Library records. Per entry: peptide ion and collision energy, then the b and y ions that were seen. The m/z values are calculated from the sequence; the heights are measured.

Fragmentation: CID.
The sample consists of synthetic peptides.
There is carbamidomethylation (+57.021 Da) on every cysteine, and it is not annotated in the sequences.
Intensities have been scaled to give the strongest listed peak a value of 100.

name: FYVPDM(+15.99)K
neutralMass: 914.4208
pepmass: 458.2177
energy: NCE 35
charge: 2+
mz: [147.113, 253.618, 294.148, 303.152, 311.139, 384.683, 409.175, 410.207, 506.228, 507.260, 605.296, 622.287, 768.360, 769.323]
intensity: [2, 1, 15, 2, 83, 52, 12, 57, 98, 22, 100, 9, 6, 3]
ion: ["y1", "y4++", "y2", "y5++", "b2", "y6++", "y3", "b3", "y4", "b4", "y5", "b5", "y6", "b6"]

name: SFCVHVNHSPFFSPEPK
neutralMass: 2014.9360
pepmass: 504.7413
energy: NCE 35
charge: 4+
mz: [235.108, 244.166, 279.150, 352.684, 356.828, 395.138, 429.544, 438.201, 470.261, 474.745, 487.224, 491.222, 516.235, 518.261, 534.738, 541.276, 557.293, 583.264, 586.790, 591.600, 594.619, 631.266, 643.812, 656.798, 693.346, 704.361, 730.334, 761.875, 773.848, 851.430, 948.483]
intensity: [14, 11, 5, 5, 3, 1, 20, 13, 29, 19, 4, 7, 7, 3, 7, 7, 16, 7, 1, 3, 100, 1, 20, 44, 1, 12, 20, 1, 10, 1, 3]
ion: ["b2", "y2", "y5++", "y6++", "b9+++", "b3", "y11+++", "b11+++", "y4", "y8++", "b12+++", "b8++", "b13+++", "y9++", "b9++", "y14+++", "y5", "b10++", "y10++", "b15+++", "y15+++", "b5", "y11++", "b11++", "y12++", "y6", "b6", "y13++", "b13++", "y7", "y8"]

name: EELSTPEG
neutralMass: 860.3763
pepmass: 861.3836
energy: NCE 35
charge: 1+
mz: [259.092, 302.135, 372.177, 403.182, 459.209, 490.214, 560.256, 603.298, 657.309, 732.341, 786.352]
intensity: [6, 93, 20, 23, 1, 17, 100, 11, 11, 5, 16]
ion: ["b2", "y3", "b3", "y4", "b4", "y5", "b5", "y6", "b6", "y7", "b7"]